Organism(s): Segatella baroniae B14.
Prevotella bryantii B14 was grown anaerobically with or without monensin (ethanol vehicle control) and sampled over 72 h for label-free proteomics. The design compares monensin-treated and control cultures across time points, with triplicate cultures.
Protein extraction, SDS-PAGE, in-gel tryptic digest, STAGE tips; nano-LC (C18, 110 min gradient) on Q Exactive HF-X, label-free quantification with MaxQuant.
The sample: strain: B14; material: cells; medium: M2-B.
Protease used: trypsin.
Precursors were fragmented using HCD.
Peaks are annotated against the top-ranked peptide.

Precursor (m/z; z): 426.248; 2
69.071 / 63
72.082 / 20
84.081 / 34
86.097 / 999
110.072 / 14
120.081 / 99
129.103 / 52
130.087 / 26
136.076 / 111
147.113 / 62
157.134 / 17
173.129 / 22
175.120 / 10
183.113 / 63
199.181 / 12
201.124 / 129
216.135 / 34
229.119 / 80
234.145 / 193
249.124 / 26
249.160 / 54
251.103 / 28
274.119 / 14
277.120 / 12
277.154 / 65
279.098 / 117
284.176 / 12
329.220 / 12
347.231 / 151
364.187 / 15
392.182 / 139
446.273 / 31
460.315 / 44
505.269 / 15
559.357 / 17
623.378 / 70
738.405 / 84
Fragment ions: 147.113: y1, 234.145: y2, 347.231: y3, 460.315: y4, 623.378: y5, 738.405: y6, 229.119: b2, 392.182: b3, 505.269: b4, 129.103: y1-H2O, 130.087: y1-NH3, 216.135: y2-H2O, 329.220: y3-H2O, 201.124: a2, 364.187: a3, 249.160: YI-CO internal, 251.103: DY-CO internal, 277.154: YI internal, 279.098: DY internal, 84.081: imm K-NH3, 86.097: imm L/I, 136.076: imm Y
Possible peptides:
#1 IDYIISK: 99%
Share of listed intensity explained: 85%
Cleavages seen: 6 of 6
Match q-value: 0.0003
Protein: D-alanine--D-alanine ligase (ddl, D8DU60)
Order not fixed by the main ion series: none